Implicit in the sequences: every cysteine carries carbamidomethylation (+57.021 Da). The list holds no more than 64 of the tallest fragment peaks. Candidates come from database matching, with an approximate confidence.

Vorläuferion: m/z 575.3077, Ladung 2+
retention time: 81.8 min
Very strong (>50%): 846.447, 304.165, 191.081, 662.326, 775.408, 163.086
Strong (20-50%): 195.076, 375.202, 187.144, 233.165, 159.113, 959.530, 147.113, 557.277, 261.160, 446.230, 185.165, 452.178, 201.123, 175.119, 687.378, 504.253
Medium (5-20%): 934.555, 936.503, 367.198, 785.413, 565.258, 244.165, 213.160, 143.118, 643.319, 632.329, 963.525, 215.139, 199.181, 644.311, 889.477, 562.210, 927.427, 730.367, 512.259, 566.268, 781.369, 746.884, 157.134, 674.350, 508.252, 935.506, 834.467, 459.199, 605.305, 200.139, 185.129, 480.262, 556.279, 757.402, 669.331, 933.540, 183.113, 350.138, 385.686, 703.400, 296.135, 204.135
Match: [Carbamyl]-FLALGTHYGK
Probability: 0.99
Lower-ranked matches: none in contention
Mods: carbamylation on the N-terminus; Monoisotopic mass: 1148.5978 Da; Protein: Vacuolar protein sorting-associated protein 41 homolog (VPS41, P49754); Location: 57-66; Neutral mass: 1148.601 Da
Peak annotations:
y1 +K: 147.113
y2 +G: 204.135
y3 +Y: 367.198
y4 +H: 504.253
y5 +T: 605.305
y6 +G: 662.326
y7 +L: 775.408
y8 +A: 846.447
y9 +L: 959.530
b1 +[Carbamyl]-F: 191.081
b2 +L: 304.165
b3 +A: 375.202
y6-H2O: 644.311
y7-H2O: 757.402
a1: 163.086
int LA-CO: 157.134
int LA: 185.129
int GTH: 296.135
int GTHY: 459.199

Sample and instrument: Origin (species): Homo sapiens. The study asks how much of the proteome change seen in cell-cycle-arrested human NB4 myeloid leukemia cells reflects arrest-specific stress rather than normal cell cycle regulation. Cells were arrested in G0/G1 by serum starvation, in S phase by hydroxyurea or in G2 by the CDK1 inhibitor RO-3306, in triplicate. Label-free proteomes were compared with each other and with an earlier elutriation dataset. Conditions of this sample: strain: NB4; material: cells; medium: RPMI-1640; method: label-free nanoLC-MS/MS, Q Exactive, Top10 HCD. Enzymatic digestion was performed using trypsin. Acquired with HCD fragmentation.